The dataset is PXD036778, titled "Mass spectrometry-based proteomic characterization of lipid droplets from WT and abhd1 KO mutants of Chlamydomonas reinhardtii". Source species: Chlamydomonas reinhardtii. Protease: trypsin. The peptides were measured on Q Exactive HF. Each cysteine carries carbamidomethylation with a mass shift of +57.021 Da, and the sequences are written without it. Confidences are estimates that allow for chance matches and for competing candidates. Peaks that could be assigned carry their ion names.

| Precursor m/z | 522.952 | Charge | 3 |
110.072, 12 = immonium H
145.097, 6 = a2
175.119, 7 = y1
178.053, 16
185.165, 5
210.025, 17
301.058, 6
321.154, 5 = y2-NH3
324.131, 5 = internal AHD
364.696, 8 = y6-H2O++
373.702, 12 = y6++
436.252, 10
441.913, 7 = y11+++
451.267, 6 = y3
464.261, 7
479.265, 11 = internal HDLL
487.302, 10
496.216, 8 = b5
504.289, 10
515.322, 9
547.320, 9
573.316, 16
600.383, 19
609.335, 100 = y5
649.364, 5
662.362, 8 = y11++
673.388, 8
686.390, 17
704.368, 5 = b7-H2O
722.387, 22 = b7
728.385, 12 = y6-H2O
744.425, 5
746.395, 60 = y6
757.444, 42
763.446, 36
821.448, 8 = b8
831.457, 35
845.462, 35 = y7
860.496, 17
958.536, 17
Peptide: TAAHDLLVHSALYR
Confidence in the match: 99%
PTMs: none
Molecular formula: C70H111N21O20
Bond coverage: 7 of 13
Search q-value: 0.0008
Source protein: Uncharacterized protein (CHLRE_09g405500v5, A0A2K3DF70)
Location: 193-206
Taxon: Chlamydomonas reinhardtii
Measured neutral mass: 1565.834 Da
Residues whose order the peaks leave open: T1-A3, H4-D5, S10-A11, L12-Y13